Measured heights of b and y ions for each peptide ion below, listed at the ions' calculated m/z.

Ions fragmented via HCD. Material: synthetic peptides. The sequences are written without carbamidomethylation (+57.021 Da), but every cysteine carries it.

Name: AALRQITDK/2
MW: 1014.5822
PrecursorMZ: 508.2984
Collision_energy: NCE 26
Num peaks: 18
143.081 78 b2
147.113 531 y1
256.166 15 b3
262.140 419 y2
363.187 321 y3
377.732 40 b7++
412.267 68 b4
435.246 59 b8++
437.261 94 y7++
472.780 122 y8++
476.271 37 y4
540.325 111 b5
604.330 62 y5
653.409 433 b6
754.457 503 b7
760.431 70 y6
869.484 999 b8
873.515 63 y7

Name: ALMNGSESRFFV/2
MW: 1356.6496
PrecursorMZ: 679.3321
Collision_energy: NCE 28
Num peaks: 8
185.128 474 b2
265.155 385 y2
655.356 289 y5
784.399 248 y6
871.431 246 y7
928.452 488 y8
1042.495 999 y9
1173.536 180 y10

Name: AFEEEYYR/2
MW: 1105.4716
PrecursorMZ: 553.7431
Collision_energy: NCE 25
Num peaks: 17
175.119 101 y1
219.113 866 b2
315.648 13 y4++
338.182 199 y2
348.155 146 b3
380.169 4 y5++
444.690 60 y6++
477.198 49 b4
501.246 236 y3
518.225 227 y7++
606.241 22 b5
630.288 272 y4
759.331 522 y5
769.304 10 b6
888.373 999 y6
932.367 4 b7
1035.442 31 y7